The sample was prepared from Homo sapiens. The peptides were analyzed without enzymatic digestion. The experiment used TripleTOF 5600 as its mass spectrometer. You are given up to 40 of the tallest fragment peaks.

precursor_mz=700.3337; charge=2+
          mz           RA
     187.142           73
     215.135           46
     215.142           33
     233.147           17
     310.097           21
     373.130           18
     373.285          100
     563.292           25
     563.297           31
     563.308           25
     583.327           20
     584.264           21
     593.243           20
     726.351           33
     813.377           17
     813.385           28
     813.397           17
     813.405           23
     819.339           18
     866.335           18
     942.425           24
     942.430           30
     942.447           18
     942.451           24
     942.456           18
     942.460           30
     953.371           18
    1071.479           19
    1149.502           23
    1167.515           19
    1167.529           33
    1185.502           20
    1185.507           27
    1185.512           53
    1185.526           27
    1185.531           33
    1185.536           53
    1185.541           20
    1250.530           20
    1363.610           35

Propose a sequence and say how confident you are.
1. TLNEESYKDSTL (confident)

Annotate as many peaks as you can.
a2 (187.142) | b2 (215.142) | y2 (233.147) | y5 (563.308) | b10++ (584.264) | y7 (813.397) | b7-H2O (819.339) | y8 (942.447) | y9 (1071.479) | b10-H2O (1149.502) | b10 (1167.515) | y10 (1185.526) | b11-H2O (1250.530)

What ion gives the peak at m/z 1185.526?
Assignment for m/z 1185.526: y10, i.e. the last 10 residues (NEESYKDSTL), charge 1+.

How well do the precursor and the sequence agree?
From the calculated m/z, 700.3330, an error of +1.0 ppm follows.

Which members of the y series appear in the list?
y2, y5, y7, y8, y9 and y10.

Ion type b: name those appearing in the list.
b2 and b10.